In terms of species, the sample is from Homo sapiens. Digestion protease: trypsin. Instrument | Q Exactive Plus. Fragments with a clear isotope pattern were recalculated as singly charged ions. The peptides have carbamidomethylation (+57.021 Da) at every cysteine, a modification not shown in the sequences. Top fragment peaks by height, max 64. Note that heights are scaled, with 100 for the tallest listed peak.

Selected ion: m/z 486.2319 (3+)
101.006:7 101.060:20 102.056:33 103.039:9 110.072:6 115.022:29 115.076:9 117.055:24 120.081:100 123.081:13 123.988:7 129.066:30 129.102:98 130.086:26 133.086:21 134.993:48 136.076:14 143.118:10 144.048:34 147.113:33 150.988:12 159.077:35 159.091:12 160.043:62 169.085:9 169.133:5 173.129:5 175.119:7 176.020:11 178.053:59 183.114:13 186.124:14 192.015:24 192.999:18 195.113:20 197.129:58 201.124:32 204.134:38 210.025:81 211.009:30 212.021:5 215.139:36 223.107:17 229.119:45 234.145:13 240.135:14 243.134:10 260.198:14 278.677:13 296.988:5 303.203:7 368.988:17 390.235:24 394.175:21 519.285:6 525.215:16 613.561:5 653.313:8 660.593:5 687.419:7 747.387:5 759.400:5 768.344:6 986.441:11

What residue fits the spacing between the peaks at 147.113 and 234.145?
That is a gap of 87.032, so it matches serine (S) (residue mass 87.032).

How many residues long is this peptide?
12 residues.

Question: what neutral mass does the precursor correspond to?
A neutral mass of 1455.674 Da follows from (m/z − 1.00728) × 3.

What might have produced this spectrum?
{"EILDAFDKMCSK": "99%"}

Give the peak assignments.
102.056 = a1 | 120.081 = F immonium | 129.102 = y1-18 | 130.086 = y1-17 | 147.113 = y1 | 215.139 = a2 | 234.145 = y2 | 243.134 = b2 | 394.175 = y3 | 525.215 = y4 | 653.313 = y5 | 768.344 = y6 | 986.441 = y8

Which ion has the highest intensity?
Ion F immonium is the peak at m/z 120.081: the immonium ion of phenylalanine.

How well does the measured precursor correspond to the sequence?
Expected m/z 486.2319; deviation +0.1 ppm.